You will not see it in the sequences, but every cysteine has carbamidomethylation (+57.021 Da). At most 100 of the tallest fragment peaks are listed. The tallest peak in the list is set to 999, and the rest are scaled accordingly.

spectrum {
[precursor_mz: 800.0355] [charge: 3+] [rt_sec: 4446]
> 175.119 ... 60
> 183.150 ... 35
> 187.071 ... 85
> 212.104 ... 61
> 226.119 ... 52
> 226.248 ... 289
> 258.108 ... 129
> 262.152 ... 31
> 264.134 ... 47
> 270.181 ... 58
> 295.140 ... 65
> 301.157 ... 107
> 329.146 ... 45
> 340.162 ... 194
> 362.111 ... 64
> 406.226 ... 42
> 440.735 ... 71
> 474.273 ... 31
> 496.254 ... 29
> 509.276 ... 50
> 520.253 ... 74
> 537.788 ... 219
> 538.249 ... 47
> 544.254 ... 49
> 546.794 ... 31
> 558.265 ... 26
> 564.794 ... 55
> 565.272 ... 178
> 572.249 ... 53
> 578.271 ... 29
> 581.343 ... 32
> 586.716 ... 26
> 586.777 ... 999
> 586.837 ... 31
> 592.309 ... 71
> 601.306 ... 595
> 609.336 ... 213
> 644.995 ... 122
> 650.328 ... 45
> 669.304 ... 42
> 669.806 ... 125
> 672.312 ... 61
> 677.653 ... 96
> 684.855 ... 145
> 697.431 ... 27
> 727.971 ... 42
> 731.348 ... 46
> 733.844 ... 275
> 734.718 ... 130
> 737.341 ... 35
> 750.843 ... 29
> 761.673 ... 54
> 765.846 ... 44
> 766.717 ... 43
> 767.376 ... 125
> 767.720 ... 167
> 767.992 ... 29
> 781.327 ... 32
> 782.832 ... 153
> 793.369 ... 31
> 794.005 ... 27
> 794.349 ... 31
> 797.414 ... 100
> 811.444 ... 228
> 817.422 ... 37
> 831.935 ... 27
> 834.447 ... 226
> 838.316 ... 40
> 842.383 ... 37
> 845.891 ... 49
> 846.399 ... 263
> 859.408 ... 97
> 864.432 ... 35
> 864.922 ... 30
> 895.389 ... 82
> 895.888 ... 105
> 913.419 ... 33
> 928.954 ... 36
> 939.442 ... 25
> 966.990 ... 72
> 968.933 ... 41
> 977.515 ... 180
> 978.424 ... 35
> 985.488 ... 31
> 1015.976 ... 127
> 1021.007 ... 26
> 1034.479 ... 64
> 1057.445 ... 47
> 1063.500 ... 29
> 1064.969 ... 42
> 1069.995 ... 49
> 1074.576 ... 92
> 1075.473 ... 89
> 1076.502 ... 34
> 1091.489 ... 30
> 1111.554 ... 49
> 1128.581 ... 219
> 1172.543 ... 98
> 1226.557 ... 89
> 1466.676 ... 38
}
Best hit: VGIPNQPQPS(ph)QPPS(ph)PIPANGSR 90%
Mods: phosphorylation on S10 and phosphorylation on S14 | Elemental formula: C97H158N30O37P2 | Calculated mass: 2397.0879 Da | Precursor error: -1.4 ppm | Matched intensity: 61% | Residues the ladder does not order: V1-I3, P4-Q6, P7-Q8, P9-Q11, P13-S14, P15-I16, P17-G20
Matched peaks: 175.119 (y1+); 262.152 (y2+); 601.306 (y6+); 301.157 (y6++); 811.444 (y8+); 406.226 (y8++); 538.249 (y10++); 1172.543 (y11+); 586.777 (y11++); 782.832 (y14++); 895.389 (y16++); 1064.969 (y19++); 270.181 (b3+); 609.336 (b6+); 834.447 (b8+); 1226.557 (b11+); 440.735 (y9-H3PO4++); 977.515 (y10-H3PO4+); 1074.576 (y11-H3PO4+); 537.788 (y11-H3PO4++); 1466.676 (y14-H3PO4+); 733.844 (y14-H3PO4++); 846.399 (y16-H3PO4++); 1015.976 (y19-H3PO4++); 592.309 (b6-NH3+); 817.422 (b8-NH3+); 1128.581 (b11-H3PO4+); 581.343 (a6+); 767.376 (prec-H3PO4+++); 212.104 (int PN); 226.119 (int QP); 340.162 (int PNQ); 362.111 (int PPS(ph)); 565.272 (int PNQPQ); 572.249 (int PPS(ph)PI); 669.304 (int PPS(ph)PIP); 895.888 (y16++ iso1)

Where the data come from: Sampled organism(s): Arabidopsis thaliana. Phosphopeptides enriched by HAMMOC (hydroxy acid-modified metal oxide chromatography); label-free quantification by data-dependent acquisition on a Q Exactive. The sample: strain: Col-0; genotype: wild type; material: root; treatment: abscisic acid (ABA); dose: 50 µM; time: 0 min; extract: phosphopeptide enrichment (HAMMOC). Digestion enzyme: trypsin. MS2 spectra: HCD, acquired on Q Exactive.